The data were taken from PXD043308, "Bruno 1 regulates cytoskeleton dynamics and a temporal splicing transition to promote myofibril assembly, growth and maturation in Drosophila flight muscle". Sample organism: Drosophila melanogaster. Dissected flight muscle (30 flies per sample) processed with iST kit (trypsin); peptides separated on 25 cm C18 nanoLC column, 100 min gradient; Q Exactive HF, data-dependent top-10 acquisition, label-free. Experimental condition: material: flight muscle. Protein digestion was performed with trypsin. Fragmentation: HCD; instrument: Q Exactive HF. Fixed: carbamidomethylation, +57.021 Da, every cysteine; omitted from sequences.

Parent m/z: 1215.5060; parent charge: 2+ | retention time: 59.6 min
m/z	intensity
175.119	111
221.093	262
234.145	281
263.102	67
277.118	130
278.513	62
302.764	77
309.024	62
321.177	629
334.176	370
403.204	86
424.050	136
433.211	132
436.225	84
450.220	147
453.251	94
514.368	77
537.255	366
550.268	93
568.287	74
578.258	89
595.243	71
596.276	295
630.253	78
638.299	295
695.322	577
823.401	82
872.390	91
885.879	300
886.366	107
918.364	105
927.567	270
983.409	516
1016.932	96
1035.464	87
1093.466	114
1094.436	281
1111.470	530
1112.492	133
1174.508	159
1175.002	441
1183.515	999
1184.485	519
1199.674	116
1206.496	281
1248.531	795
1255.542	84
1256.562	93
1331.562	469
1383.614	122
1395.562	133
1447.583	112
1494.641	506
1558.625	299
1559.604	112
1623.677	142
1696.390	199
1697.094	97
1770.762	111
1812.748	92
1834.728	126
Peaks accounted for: 221.093 [b2+] | 234.145 [y2+] | 263.102 [FD internal] | 277.118 [FE internal] | 321.177 [y3+] | 334.176 [b3+] | 433.211 [GLFD internal] | 450.220 [y4+] | 537.255 [y5+] | 578.258 [b5-H2O+] | 596.276 [b5+] | 638.299 [y6+] | 695.322 [y7+] | 872.390 [b7+] | 983.409 [y9+] | 1093.466 [y10-H2O+] | 1094.436 [y10-NH3+] | 1111.470 [y10+] | 1206.496 [p-H2O++] | 1248.531 [y11+] | 1255.542 [b10-CH4SO+] | 1331.562 [y12-CH4SO+] | 1395.562 [y12+] | 1447.583 [b11+] | 1558.625 [y13+] | 1623.677 [y14-CH4SO+] | 1834.728 [y15+]
Proposed peptides:
#1 YGLFDFEYM(+15.99)HQCQGTSESSK (99%)
PTMs: oxidation on M9
Elemental formula: C105H148N26O37S2
Monoisotopic mass: 2428.9940 Da
Precursor mass error: +1.4 ppm
Organism: Drosophila melanogaster
Precursor neutral mass: 2428.997 Da